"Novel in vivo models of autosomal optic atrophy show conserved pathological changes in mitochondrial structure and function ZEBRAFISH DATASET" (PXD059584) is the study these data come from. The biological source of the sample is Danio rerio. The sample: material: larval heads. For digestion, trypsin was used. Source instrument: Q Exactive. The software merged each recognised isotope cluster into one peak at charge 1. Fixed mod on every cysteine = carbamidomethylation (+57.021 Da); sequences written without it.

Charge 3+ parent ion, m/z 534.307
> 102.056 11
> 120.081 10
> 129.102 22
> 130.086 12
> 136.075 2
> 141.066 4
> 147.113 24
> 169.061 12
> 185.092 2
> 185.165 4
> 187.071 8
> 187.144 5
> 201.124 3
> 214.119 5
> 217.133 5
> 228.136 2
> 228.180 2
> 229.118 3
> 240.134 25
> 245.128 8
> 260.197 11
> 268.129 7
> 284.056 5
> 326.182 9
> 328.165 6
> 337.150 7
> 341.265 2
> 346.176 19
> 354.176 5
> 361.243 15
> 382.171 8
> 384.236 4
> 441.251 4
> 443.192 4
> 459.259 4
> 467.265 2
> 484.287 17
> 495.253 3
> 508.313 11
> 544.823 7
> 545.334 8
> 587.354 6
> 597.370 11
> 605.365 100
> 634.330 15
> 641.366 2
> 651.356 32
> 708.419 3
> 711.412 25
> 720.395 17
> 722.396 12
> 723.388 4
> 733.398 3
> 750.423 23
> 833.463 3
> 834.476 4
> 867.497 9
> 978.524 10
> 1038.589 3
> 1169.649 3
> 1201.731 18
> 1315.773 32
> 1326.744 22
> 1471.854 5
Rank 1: EGVNIRVIDPFTIK
Confidence in the match: 99%
Modified residues: none
Monoisotopic mass: 1599.8984 Da
Matched intensity: 71%
Bonds covered: 11 of 13
Order taken from the database: R6-I8
Ion assignments: y5 at 605.365, b6-H2O at 651.356, y11 at 1315.773, y1 at 147.113, b7-H2O at 750.423, y1-H2O at 129.102, internal PFT at 346.176, y10 at 1201.731, internal RVID at 484.287, y6 at 720.395, y3 at 361.243, b2-H2O at 169.061, y1-NH3 at 130.086, y2 at 260.197, a1 at 102.056, y4 at 508.313, b9-H2O at 978.524, imm F at 120.081, b6-H2O^2 at 326.182, internal PF at 245.128, b4-H2O at 382.171, b2 at 187.071, y9^2 at 544.823, b3-H2O at 268.129, internal PFT-H2O at 328.165, y5-H2O at 587.354, internal VN at 214.119, y13 at 1471.854, internal PF-CO at 217.133, internal NIR at 384.236, internal PFTI at 459.259, internal ID at 229.118, b5-H2O at 495.253, internal ID-CO at 201.124, internal NI at 228.136